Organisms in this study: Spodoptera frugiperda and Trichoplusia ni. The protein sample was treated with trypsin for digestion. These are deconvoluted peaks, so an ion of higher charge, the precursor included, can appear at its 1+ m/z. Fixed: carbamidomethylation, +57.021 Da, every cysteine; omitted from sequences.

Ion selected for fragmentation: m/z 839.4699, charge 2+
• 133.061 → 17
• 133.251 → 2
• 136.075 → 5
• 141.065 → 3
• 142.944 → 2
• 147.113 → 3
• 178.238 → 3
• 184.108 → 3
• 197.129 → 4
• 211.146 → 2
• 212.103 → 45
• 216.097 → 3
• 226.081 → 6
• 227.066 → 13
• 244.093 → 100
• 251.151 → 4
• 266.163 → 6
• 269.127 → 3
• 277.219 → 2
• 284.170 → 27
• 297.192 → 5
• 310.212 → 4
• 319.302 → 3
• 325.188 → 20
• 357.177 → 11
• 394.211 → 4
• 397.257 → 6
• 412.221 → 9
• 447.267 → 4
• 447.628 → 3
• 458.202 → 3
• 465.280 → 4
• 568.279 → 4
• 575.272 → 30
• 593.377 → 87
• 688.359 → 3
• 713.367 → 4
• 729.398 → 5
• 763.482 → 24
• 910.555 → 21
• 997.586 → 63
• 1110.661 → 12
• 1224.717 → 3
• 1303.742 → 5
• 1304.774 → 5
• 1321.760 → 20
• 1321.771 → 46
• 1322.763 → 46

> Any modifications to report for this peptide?
None.

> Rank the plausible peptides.
DQLPNISFGIPVIHK [0.99]

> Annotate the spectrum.
147.113: y1 +K
284.170: y2 +H
397.257: y3 +I
593.377: y5 +PV
763.482: y7 +GI
910.555: y8 +F
997.586: y9 +S
1110.661: y10 +I
1224.717: y11 +N
1321.760: y12 +P
244.093: b2 +DQ
357.177: b3 +L
568.279: b5 +PN
266.163: y2-H2O
447.267: y8-NH3^2
1303.742: y12-H2O
226.081: b2-H2O
227.066: b2-NH3
216.097: a2
184.108: internal PN-CO
197.129: internal PV
211.146: internal LP
212.103: internal PN
251.151: internal IH
310.212: internal IPV
325.188: internal LPN
412.221: internal PNIS